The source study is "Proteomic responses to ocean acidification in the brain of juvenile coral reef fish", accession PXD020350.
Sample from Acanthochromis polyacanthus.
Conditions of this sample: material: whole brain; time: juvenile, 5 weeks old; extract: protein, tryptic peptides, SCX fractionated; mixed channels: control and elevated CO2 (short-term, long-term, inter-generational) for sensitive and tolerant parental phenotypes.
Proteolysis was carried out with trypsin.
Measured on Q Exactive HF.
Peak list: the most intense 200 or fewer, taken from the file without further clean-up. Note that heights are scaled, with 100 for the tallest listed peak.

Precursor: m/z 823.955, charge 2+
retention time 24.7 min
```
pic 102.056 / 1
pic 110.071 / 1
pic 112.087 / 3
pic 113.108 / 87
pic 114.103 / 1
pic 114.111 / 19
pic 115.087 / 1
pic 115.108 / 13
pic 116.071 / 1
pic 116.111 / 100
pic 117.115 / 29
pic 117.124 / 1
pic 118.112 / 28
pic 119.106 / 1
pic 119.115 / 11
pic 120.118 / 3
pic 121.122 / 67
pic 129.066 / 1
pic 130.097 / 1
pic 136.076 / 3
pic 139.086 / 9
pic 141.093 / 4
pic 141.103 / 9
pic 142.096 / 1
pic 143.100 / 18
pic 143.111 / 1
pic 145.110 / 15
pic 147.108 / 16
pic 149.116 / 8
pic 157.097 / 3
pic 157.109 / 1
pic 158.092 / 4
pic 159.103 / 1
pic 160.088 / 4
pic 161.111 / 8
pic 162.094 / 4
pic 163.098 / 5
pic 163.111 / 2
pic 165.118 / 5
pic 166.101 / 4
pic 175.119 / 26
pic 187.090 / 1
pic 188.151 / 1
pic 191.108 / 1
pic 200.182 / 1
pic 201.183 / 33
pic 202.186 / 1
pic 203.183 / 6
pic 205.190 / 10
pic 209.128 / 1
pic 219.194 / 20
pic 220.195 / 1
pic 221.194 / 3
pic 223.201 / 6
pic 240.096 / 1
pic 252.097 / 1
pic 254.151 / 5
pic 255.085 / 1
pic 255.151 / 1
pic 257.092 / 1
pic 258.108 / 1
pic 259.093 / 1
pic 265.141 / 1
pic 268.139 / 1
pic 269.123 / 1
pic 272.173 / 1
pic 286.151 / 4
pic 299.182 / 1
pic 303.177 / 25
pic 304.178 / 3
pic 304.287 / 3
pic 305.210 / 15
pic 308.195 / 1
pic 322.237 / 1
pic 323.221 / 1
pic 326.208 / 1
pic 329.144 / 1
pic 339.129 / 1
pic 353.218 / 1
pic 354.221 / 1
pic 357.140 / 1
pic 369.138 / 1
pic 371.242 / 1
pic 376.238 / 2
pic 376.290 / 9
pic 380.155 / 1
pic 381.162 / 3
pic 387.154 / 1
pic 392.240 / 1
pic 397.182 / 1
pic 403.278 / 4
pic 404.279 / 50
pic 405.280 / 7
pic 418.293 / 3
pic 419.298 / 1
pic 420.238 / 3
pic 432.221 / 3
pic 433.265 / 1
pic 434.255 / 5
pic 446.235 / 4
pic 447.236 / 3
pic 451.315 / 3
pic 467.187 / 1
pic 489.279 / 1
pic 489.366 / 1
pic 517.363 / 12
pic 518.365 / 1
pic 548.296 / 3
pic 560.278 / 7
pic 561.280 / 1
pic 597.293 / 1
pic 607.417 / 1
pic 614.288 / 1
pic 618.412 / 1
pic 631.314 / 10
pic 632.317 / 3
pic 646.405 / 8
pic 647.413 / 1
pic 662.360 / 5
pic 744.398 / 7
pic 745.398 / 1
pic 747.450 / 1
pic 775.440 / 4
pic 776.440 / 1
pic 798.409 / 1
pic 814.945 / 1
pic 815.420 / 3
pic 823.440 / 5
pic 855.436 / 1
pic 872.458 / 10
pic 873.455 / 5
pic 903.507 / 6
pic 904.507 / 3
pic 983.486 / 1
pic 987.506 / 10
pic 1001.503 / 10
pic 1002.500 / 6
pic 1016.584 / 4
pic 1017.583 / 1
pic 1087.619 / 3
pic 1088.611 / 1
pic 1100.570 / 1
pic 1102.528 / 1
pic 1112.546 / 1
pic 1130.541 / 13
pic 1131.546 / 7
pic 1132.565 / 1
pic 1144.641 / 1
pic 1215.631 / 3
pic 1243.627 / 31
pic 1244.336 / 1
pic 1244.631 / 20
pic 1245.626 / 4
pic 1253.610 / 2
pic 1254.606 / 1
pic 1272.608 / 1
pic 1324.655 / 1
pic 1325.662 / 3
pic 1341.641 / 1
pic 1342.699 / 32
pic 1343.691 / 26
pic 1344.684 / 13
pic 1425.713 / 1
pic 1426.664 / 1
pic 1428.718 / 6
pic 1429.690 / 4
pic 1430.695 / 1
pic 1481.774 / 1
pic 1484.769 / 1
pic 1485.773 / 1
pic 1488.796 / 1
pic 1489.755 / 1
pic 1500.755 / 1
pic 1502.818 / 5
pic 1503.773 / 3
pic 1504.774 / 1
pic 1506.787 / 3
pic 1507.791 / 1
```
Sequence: [iTRAQ8plex]-VLEEQLAGAEQR
Confidence: confident
Alternative assignments: none
PTMs: an iTRAQ 8-plex tag on the N-terminus | Elemental formula: C63[13C]7H119N20[15N]O24 | Theoretical neutral mass: 1645.8942 Da | Matched intensity: 63% | Bond coverage: 11 of 11 | Precursor neutral mass: 1645.895 Da | Order not shown by the fragments: none
Fragment ions:
y(1) +R 175.12
y(2) +Q 303.18
y(3) +E 432.22
y(5) +GA 560.28
y(6) +A 631.31
y(7) +L 744.40
y(8) +Q 872.46
y(9) +E 1001.50
y(10) +E 1130.54
y(11) +L 1243.63
b(1) +[iTRAQ8plex]-V 404.28
b(2) +L 517.36
b(3) +E 646.41
b(4) +E 775.44
b(5) +Q 903.51
b(6) +L 1016.58
b(7) +A 1087.62
b(8) +G 1144.64
y(1)-H2O 157.11
y(1)-NH3 158.09
y(2)-NH3 286.15
y(6)-NH3 614.29
y(8)-NH3 855.44
y(9)-H2O 983.49
y(10)-H2O 1112.55
a(1) 376.29
a(2) 489.37
a(3) 618.41
a(4) 747.45
prec-H2O++ 814.95
internal AG 129.07
internal EQ-H2O 240.10
internal EQ 258.11
internal EE 259.09
internal AEQ 329.14
imm(E) 102.06
imm(R-NH3) 112.09
cleaved tag 305.21
reporter ion 113.11
reporter ion 114.10
reporter ion 114.11
reporter ion 115.11
reporter ion 116.11
reporter ion 117.12
reporter ion 118.11
reporter ion 119.11
reporter ion 119.12
reporter ion 120.12
reporter ion 121.12
y(2) isotope 304.18
b(1) isotope 405.28
b(2) isotope 518.37
y(5) isotope 561.28
y(6) isotope 632.32
b(3) isotope 647.41
y(7) isotope 745.40
b(4) isotope 776.44
y(8) isotope 873.46
b(5) isotope 904.51
y(9) isotope 1002.50
b(6) isotope 1017.58
y(10) isotope 1131.55
y(11) isotope 1244.63
y(11) 2nd isotope 1245.63